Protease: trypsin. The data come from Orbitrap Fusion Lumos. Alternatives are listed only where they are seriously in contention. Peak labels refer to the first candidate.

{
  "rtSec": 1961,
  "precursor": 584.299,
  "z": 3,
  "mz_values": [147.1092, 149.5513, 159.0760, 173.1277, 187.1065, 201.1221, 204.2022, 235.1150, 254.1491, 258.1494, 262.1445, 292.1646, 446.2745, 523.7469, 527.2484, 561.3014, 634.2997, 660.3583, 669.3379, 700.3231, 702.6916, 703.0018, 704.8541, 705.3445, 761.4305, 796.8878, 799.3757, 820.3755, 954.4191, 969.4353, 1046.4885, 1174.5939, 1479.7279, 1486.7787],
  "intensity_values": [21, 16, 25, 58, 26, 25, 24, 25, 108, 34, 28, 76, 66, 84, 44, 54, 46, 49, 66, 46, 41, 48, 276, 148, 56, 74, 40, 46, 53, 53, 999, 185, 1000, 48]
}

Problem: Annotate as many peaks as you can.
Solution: 446.2745: y4, 561.3014: y5, 660.3583: y6, 1046.4885: y9, 523.7469: y9++, 1174.5939: y10, 669.3379: y11++, 704.8541: y12++, 1479.7279: y13, 159.0760: b2, 254.1491: b3-H2O, 173.1277: int(SL-CO), 201.1221: int(SL), 292.1646: int(YK)

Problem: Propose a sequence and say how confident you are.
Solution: ASLAAYKPEC(cam)VDAVTR
How sure: high

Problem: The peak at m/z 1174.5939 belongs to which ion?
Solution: The peak at m/z 1174.5939 comes from y10, that is, the last 10 residues (KPECVDAVTR), charge 1+.

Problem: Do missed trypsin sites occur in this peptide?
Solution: No.

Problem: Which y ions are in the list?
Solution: y4, y5, y6, y9, y10, y11, y12 and y13.